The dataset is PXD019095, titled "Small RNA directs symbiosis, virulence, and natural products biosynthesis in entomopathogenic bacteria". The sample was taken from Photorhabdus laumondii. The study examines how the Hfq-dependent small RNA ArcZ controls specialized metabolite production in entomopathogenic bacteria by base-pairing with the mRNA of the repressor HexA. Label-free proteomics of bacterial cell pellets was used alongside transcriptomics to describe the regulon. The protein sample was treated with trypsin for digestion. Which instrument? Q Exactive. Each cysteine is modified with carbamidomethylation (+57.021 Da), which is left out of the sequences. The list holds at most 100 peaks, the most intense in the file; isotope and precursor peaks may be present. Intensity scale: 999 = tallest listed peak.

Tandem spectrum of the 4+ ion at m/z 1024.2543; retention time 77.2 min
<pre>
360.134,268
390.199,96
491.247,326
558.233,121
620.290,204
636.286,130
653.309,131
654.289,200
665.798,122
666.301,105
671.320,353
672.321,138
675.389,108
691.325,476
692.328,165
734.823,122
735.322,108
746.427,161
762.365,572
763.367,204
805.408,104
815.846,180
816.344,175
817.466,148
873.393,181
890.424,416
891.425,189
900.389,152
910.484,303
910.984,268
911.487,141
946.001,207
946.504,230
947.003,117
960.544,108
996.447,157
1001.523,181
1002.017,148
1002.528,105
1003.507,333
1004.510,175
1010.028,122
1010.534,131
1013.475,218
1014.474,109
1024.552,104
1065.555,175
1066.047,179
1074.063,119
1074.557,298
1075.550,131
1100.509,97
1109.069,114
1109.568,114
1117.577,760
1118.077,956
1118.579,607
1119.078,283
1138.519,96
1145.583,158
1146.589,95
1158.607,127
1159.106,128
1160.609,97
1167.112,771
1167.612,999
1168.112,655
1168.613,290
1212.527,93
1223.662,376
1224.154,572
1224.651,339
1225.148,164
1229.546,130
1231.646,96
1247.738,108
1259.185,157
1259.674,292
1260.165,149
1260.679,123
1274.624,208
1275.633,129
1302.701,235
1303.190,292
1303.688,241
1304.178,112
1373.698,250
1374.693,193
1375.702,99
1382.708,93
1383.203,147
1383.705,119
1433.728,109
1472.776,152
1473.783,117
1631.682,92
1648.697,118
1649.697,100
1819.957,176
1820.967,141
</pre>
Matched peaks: y22 2+ isotope = 1167.612, y21 2+ isotope = 1118.077, y22 2+ = 1167.112, y21 2+ = 1117.577, y22 2+ 2nd isotope = 1168.112, y21 2+ 2nd isotope = 1118.579, y7 = 762.365, y23 2+ isotope = 1224.154, y6 = 691.325, y8 = 890.424, y23 2+ = 1223.662, b6 = 671.320, y23 2+ 2nd isotope = 1224.651, y9 = 1003.507, y4 = 491.247, y17 2+ = 910.484, y20 2+ isotope = 1074.557, y22 2+ 3rd isotope = 1168.613, y21 2+ 3rd isotope = 1119.078, b3 = 360.134, y17 2+ isotope = 910.984, y13 = 1373.698, y18 2+ isotope = 946.504, b9 = 1013.475, y12 = 1274.624, y18 2+ = 946.001, y5 = 620.290, y7 isotope = 763.367, b6-NH3 = 654.289, y13 isotope = 1374.693, y8 isotope = 891.425, y19-NH3 2+ = 1001.523, y8-NH3 = 873.393, y17 = 1819.957, y9 isotope = 1004.510, y6 isotope = 692.328, y23 2+ 3rd isotope = 1225.148, y11 = 1145.583, b9-NH3 = 996.447, b8 = 900.389, y14 = 1472.776, y19-NH3 2+ isotope = 1002.017, y26 2+ isotope = 1383.203, y17 isotope = 1820.967, y17 2+ 2nd isotope = 911.487, b6 isotope = 672.321, b6-H2O = 653.309, y19 2+ isotope = 1010.534, b11 = 1229.546, y12 isotope = 1275.633, y22-NH3 2+ isotope = 1159.106, y22-NH3 2+ = 1158.607, y19 2+ = 1010.028, b5 = 558.233, y20 2+ = 1074.063, y26 2+ 2nd isotope = 1383.705, b15 = 1648.697, y18 2+ 2nd isotope = 947.003, y14 isotope = 1473.783, y21-NH3 2+ = 1109.069, y21-NH3 2+ isotope = 1109.568, b9 isotope = 1014.474, internal-PLHVVE = 675.389, y19-NH3 2+ 2nd isotope = 1002.528, y15 2+ = 805.408, b15 isotope = 1649.697, y13 2nd isotope = 1375.702, b10 = 1100.509, y3 = 390.199, y11 isotope = 1146.589, b11-NH3 = 1212.527, y26 2+ = 1382.708, b15-NH3 = 1631.682
Leading candidate: MNNPTINDLSETCSAIVSQQAPLHVVEAALQAAETENK
Confidence: very strong
Close rivals: n/a
Modified residues: only the fixed ones; Elemental formula: C171H281N49O63S2; Explained intensity: 81%; Cleavages seen: 27 of 37; Organism: Photorhabdus laumondii; Neutral mass: 4092.988 Da; Order taken from the database: M1-N3, P4-T5, N7-D8, C13-A15, P22-L23, E36-K38